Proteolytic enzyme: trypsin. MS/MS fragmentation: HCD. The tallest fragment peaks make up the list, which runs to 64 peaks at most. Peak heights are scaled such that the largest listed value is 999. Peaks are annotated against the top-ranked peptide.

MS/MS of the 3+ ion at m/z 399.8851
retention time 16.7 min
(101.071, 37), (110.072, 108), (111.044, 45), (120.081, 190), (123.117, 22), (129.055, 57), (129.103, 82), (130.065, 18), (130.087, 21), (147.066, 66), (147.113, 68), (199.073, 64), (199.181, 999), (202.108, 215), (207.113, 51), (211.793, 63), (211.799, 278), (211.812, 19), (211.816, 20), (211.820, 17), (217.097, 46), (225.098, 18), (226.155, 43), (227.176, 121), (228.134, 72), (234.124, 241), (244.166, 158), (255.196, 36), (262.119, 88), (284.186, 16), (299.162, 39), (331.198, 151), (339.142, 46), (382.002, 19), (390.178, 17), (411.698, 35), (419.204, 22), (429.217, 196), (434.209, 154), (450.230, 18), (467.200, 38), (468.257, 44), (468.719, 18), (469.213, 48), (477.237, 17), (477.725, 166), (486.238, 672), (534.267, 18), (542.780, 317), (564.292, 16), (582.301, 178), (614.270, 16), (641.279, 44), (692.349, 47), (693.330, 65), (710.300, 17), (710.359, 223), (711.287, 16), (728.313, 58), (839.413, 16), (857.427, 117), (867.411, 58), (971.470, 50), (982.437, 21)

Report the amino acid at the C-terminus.
Lysine, K.

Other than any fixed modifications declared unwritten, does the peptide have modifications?
Negative.

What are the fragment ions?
[(147.113, "y(1) +K"), (244.166, "y(2) +P"), (331.198, "y(3) +S"), (468.257, "y(4) +H"), (582.301, "y(5) +N"), (710.359, "y(6) +Q"), (857.427, "y(7) +F"), (429.217, "y(7)²⁺"), (971.470, "y(8) +N"), (486.238, "y(8)²⁺"), (542.780, "y(9)²⁺ +I"), (227.176, "b(2) +LI"), (129.103, "y(1)-H2O"), (130.087, "y(1)-NH3"), (226.155, "y(2)-H2O"), (564.292, "y(5)-H2O"), (692.349, "y(6)-H2O"), (693.330, "y(6)-NH3"), (839.413, "y(7)-H2O"), (477.237, "y(8)-H2O²⁺"), (477.725, "y(8)-NH3²⁺"), (534.267, "y(9)-NH3²⁺"), (199.181, "a(2)"), (225.098, "internal-HS"), (228.134, "internal-IN"), (234.124, "internal-NF-CO"), (262.119, "internal-NF"), (339.142, "internal-NHS"), (390.178, "internal-NFQ"), (467.200, "internal-QNHS"), (101.071, "imm. Q"), (110.072, "imm. H"), (120.081, "imm. F")]

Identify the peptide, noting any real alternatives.
LINFQNHSPK, very high